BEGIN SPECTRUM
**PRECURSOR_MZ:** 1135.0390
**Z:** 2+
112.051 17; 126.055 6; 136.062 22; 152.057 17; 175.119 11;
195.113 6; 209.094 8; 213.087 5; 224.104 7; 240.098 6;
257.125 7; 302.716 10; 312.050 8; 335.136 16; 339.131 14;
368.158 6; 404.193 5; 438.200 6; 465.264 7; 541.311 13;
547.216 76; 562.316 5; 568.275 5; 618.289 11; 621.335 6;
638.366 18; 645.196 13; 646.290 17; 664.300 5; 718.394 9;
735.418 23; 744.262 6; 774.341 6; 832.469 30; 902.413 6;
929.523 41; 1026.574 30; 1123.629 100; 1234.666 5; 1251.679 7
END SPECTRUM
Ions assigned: 175.119 = y1; 195.113 = PP internal; 209.094 = b2-H2O; 213.087 = PD internal; 257.125 = QQ internal; 541.311 = y5; 562.316 = y11++; 568.275 = PDVQQ internal; 621.335 = y6-NH3; 638.366 = y6; 645.196 = b6-H2O; 664.300 = b7-H3PO4; 718.394 = y7-NH3; 735.418 = y7; 744.262 = b7-H2O; 832.469 = y8; 929.523 = y9; 1026.574 = y10; 1123.629 = y11; 1234.666 = y12-NH3; 1251.679 = y12
Best candidate: EPGS(+79.97)PDVQQQPPPPPPPPTAR, probability 99%
Precursor error: +2.6 ppm
Share of listed intensity explained: 57%
Cleavages seen: 9 of 20
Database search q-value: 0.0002
Protein's organism: Neurospora crassa
Neutral mass: 2268.063 Da

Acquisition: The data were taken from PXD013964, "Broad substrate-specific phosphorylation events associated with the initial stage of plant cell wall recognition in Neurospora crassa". The sample was taken from Neurospora crassa. Conditions of this sample: strain: FGSC 2489; genotype: wild type; medium: Vogel's salts, pre-grown on 2% sucrose; treatment: D-galacturonic acid + L-rhamnose; dose: 1 mM each; time: 2 minute; extract: IMAC phosphopeptide enrichment. The peptides come from proteins digested with trypsin. The measurements were made on Q Exactive.